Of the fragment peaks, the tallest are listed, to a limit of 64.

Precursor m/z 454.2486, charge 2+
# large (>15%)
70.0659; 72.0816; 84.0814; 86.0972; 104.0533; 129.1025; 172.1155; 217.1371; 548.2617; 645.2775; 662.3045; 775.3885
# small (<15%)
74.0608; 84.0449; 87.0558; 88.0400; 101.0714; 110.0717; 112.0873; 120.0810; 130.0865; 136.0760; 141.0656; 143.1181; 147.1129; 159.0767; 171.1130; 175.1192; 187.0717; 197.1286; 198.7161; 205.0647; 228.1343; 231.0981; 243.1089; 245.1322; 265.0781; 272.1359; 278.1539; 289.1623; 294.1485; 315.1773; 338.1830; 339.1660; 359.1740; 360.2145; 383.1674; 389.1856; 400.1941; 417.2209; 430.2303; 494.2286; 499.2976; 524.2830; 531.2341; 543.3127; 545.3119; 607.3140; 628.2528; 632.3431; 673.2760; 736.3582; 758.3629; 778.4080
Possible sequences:
- INQLYEK: 90%
Formula: C41H66N10O13
Error: +1.7 ppm
Explained intensity: 25%
Measured neutral mass: 906.483 Da
Residues the ladder does not order: I1-N2, Q3-Y5
Peak labels:
147.1129,y1
228.1343,b2
632.3431,b5
129.1025,y1-H2O
130.0865,y1-NH3
389.1856,y6-NH3++
338.1830,b3-H2O
339.1660,b3-NH3
84.0449,immonium E-H2O
84.0814,immonium K-NH3
86.0972,immonium L/I
87.0558,immonium N
101.0714,immonium Q
136.0760,immonium Y
Probably co-isolated: MLNMQNR (2+, m/z 453.72): y1 175.1192, b2 245.1322, y2 289.1623, b3 359.1740, y3 417.2209, y4 548.2617, y5 662.3045, y6 775.3885

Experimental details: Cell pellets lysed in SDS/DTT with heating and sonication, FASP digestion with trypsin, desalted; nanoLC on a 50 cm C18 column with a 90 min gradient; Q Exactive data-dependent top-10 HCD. Conditions of this sample: organism: Treponema phagedenis; material: cell pellet. The sample was digested using trypsin. Recorded on Q Exactive.